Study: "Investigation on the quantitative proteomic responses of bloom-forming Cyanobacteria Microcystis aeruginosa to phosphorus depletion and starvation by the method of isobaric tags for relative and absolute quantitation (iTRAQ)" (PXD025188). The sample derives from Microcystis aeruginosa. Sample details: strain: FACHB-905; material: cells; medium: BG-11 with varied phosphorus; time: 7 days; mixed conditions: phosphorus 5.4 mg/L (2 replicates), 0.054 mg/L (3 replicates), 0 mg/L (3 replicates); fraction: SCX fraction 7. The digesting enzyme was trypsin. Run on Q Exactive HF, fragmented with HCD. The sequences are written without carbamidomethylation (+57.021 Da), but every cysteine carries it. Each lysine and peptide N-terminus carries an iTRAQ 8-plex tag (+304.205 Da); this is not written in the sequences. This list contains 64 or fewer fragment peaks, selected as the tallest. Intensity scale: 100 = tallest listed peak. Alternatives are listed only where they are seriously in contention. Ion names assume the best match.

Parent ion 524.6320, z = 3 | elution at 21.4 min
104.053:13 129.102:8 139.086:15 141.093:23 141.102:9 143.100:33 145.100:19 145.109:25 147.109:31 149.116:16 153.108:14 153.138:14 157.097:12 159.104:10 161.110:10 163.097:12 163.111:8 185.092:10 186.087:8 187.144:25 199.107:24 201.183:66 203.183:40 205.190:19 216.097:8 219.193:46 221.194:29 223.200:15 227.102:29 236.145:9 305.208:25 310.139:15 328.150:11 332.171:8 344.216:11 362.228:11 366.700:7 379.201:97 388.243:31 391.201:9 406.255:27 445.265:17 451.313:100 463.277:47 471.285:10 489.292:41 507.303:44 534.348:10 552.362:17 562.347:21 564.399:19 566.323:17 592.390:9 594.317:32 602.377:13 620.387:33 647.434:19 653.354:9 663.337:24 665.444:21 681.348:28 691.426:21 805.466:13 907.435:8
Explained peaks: 451.313 y1+ +K, 564.399 y2+ +L, 665.444 y3+ +T, 406.255 b1+ +T, 463.277 b2+ +G, 594.317 b3+ +M, 681.348 b4+ +S, 907.435 b6+ +PE, 647.434 y3-H2O+, 445.265 b2-H2O+, 663.337 b4-H2O+, 566.323 a3+, 653.354 a4+, 310.139 internal-PET-H2O, 328.150 internal-PET, 104.053 immonium M, 305.208 intact tag
Best match: TGMSPETLK
Confidence: 99%
Close rivals: nothing close
Calculated monoisotopic mass: 1570.8850 Da
Precursor error: -6.9 ppm
Matched intensity: 30%
Cleavages seen: 7 of 8
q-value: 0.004
Protein: Alpha-1,4 glucan phosphorylase (MAE_20180, B0JXL3)
Location: 25-33